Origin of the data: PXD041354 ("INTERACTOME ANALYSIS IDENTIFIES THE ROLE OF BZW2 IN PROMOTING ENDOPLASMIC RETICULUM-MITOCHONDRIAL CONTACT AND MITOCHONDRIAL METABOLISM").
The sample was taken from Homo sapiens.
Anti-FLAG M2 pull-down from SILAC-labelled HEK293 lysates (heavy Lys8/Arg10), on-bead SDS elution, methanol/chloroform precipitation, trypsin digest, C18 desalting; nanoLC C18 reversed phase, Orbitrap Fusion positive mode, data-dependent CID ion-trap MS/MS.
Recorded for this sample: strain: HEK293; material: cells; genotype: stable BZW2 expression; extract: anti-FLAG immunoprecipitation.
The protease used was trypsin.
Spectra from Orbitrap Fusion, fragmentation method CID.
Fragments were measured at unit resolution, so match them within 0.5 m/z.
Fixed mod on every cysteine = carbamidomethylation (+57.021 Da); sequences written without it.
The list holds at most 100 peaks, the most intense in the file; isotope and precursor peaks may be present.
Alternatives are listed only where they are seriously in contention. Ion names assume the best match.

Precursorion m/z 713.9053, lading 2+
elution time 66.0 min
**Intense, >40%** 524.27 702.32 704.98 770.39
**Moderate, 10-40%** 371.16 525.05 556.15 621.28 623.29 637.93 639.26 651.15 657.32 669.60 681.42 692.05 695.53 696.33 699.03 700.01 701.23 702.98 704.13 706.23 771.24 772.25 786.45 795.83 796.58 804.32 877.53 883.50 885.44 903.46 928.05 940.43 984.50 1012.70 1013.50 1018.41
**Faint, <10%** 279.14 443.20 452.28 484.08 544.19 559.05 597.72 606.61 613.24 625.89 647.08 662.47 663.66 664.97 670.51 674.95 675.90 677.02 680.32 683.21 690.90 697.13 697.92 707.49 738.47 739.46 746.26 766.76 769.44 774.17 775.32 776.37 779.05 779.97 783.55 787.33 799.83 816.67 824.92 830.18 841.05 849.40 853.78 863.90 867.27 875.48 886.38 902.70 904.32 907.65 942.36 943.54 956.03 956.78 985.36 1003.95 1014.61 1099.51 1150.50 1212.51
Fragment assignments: 443.20 is b4, 524.27 is y5, 544.19 is b5, 623.29 is y6, 639.26 is b6-H2O, 657.32 is b6, 704.98 is p-H2O(2+), 770.39 is y7, 771.24 is y7+i, 776.37 is a7, 786.45 is b7-H2O, 787.33 is b7-H2O+i, 804.32 is b7, 875.48 is a8, 883.50 is y8, 885.44 is b8-H2O, 886.38 is b8-H2O+i, 903.46 is b8, 904.32 is b8+i, 984.50 is y9, 985.36 is y9+i, 1099.51 is y10
Peptide: LTLDTIFVPNTGK(+8), almost certain, 99%
Share of listed intensity explained: 38%
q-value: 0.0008
Neutral mass: 1425.796 Da
Stretches of unproven order: L1-L3, P9-K13